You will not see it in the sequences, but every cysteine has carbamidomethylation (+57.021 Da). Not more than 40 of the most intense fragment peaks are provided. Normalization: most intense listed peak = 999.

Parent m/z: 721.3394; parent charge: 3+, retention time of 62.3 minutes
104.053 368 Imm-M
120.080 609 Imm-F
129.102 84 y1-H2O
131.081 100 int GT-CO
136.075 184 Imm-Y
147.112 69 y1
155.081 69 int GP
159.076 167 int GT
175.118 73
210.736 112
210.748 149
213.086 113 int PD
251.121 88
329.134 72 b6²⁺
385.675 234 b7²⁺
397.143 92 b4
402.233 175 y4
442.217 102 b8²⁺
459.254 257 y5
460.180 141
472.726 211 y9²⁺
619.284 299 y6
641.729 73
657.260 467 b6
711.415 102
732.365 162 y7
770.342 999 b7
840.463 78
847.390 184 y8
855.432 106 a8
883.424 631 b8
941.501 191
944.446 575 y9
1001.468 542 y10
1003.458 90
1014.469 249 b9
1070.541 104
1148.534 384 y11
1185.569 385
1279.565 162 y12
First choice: HGDSPYLIMFGPDICGPGTK
Confidence: 99%
Runners-up: none
Calculated mass: 2160.9972 Da
Error: -0.4 ppm
Matched intensity: 83%
Bond coverage: 13 of 19
Protein match: Calreticulin (LOC116307343, A0A6P8J0L6)
Measured neutral mass: 2160.996 Da
Stretches of unproven order: H1-S4, P5-Y6, P17-T19

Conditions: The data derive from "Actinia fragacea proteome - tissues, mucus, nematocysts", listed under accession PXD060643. Sampled organism(s): Actinia fragacea. Experimental condition: extract: SDT buffer protein extract, trypsin digest. The peptides result from digestion with trypsin. Run on Q Exactive HF.